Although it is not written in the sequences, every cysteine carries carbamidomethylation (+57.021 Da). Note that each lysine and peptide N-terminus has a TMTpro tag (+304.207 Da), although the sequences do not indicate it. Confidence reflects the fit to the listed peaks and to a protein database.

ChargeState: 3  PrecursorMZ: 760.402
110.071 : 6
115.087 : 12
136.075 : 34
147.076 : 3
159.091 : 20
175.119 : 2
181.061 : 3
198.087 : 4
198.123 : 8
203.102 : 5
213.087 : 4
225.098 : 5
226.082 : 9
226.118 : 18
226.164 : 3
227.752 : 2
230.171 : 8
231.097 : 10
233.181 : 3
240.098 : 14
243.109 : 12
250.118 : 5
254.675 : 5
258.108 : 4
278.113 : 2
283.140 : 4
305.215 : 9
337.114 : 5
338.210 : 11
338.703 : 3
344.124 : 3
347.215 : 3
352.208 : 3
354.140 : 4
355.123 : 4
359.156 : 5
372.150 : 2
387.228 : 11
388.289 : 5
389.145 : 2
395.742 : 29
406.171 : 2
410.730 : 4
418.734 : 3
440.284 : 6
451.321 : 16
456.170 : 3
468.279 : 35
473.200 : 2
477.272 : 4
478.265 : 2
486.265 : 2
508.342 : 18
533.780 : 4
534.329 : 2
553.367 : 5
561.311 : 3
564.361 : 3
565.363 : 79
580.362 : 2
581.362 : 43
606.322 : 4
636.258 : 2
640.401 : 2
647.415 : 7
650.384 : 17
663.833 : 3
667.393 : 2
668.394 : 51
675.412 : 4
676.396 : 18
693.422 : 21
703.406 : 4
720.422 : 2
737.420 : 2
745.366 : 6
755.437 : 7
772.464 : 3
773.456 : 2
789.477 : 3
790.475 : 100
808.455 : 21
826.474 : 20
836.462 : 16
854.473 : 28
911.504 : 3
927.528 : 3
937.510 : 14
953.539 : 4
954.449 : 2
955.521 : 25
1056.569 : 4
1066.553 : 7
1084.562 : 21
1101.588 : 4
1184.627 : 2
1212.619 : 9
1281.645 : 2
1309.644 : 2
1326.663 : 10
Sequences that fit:
1) YISWTEQNYPQGGK | confident
Monoisotopic mass: 2278.1879 Da | Matched intensity: 80% | Bonds covered: 13 of 13
Assigned peaks: 136.075 -> imm Y | 159.091 -> imm W | 198.123 -> int. PQ-CO | 203.102 -> int. TE-CO | 213.087 -> int. TE-H2O | 226.118 -> int. PQ | 226.164 -> y1²⁺ | 231.097 -> int. TE | 240.098 -> int. EQ-H2O | 243.109 -> int. QN | 250.118 -> int. NY-CO | 254.675 -> y2²⁺ | 258.108 -> int. EQ | 278.113 -> int. NY | 283.140 -> int. PQG | 305.215 -> cleaved tag | 338.703 -> y4-NH3²⁺ | 347.215 -> y4²⁺ | 354.140 -> int. EQN-H2O | 359.156 -> int. TEQ | 372.150 -> int. EQN | 387.228 -> y5-NH3²⁺ | 395.742 -> y5²⁺ | 406.171 -> int. QNY | 440.284 -> a1 | 451.321 -> y1 | 468.279 -> b1 | 473.200 -> int. TEQN | 477.272 -> y6²⁺ | 508.342 -> y2 | 553.367 -> a2 | 565.363 -> y3 | 581.362 -> b2 | 640.401 -> a3 | 650.384 -> b3-H2O | 668.394 -> b3 | 675.412 -> y4-H2O | 676.396 -> y4-NH3 | 693.422 -> y4 | 790.475 -> y5 | 826.474 -> a4 | 836.462 -> b4-H2O | 854.473 -> b4 | 927.528 -> a5 | 937.510 -> b5-H2O | 953.539 -> y6 | 955.521 -> b5 | 1056.569 -> a6 | 1066.553 -> b6-H2O | 1084.562 -> b6 | 1184.627 -> a7 | 1212.619 -> b7 | 1309.644 -> b8-NH3 | 1326.663 -> b8

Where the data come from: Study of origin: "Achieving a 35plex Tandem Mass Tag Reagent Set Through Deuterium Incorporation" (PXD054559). The biological material was derived from Homo sapiens. Sample conditions: material: cells. Enzyme: trypsin. The peptide ions were fragmented by HCD.